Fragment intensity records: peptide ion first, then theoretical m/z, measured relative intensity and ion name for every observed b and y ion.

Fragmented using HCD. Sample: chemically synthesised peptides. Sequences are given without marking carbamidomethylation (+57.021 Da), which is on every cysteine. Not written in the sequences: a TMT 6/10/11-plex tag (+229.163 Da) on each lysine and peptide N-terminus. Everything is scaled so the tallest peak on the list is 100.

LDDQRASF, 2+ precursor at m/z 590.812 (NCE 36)
166.086 10 y1+
253.118 9 y2+
343.254 8 b1+
429.238 11 b5++
458.281 29 b2+
464.756 4 b6++
480.257 3 y4+
508.272 6 b7++
573.308 100 b3+
608.315 88 y5+
701.367 10 b4+
723.342 15 y6+
838.369 10 y7+

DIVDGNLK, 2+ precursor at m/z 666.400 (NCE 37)
345.197 100 b1+
376.276 50 y1+
458.281 56 b2+
489.360 20 y2+
557.350 33 b3+
603.403 10 y3+
660.424 100 y4+
672.377 100 b4+
729.398 11 b5+
775.451 42 y5+
843.441 36 b6+
874.520 32 y6+
956.525 16 b7+
987.604 26 y7+

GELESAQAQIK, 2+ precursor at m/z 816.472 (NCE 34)
287.192 26 b1+
376.276 100 y1+
416.234 96 b2+
444.279 2 y6++
489.360 52 y2+
529.318 43 b3+
617.418 31 y3+
658.361 86 b4+
688.456 39 y4+
745.393 71 b5+
887.551 16 y6+
944.489 81 b7+
974.583 25 y7+
1015.526 50 b8+
1103.626 13 y8+
1143.584 47 b9+
1216.710 10 y9+
1256.668 15 b10+
1345.752 2 y10+

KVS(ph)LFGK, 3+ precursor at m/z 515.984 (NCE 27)
294.218 52 b1++
343.752 90 b2++
376.276 23 y1+
427.251 58 b3++
433.297 100 y2+
557.327 82 b5++
580.366 68 y3+
585.838 10 b6++
693.450 71 y4+